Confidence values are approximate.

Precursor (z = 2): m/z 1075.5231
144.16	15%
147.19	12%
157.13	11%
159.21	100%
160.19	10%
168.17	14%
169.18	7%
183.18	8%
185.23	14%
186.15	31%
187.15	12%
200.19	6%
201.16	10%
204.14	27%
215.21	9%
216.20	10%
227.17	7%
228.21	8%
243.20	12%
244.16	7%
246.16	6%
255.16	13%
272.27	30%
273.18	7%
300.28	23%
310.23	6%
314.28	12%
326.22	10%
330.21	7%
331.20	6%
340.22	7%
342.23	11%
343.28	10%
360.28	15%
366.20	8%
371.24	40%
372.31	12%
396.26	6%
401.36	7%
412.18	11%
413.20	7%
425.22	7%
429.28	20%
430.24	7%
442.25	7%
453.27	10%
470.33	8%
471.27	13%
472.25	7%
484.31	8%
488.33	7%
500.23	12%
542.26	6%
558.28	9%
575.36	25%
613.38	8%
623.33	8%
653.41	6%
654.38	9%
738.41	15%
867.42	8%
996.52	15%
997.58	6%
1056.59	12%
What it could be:
* AIWLEAENNIEEYSQNVK, secure, 99%
PTMs: none
Theoretical neutral mass: 2149.0328 Da
Precursor error: -0.5 ppm
Cleavages seen: 12 of 17
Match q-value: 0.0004
Source protein: Protein RCC2 homolog (LOC409433, A0A7M7MNE4)
Residues: 89-106
Peak identities:
y1+ 147.19
y2+ 246.16
y3+ 360.28
y4+ 488.33
y5+ 575.36
y6+ 738.41
y7+ 867.42
y8+ 996.52
b2+ 185.23
b3+ 371.24
b4+ 484.31
b5+ 613.38
y2-H2O+ 228.21
y3-H2O+ 342.23
y4-H2O+ 470.33
y4-NH3+ 471.27
y5-NH3+ 558.28
a2+ 157.13
imm. W 159.21
b3+ isotope 372.31
y8+ isotope 997.58

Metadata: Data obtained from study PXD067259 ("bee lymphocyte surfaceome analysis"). The sample analysed here came from Apis mellifera. Sample conditions: material: hemocytes; extract: cell-surface tryptic shaving peptides. The digest was prepared with trypsin. The instrument in this experiment was Orbitrap Exploris 240; ions were fragmented by HCD. Expect fragment mass errors of up to 0.5 m/z.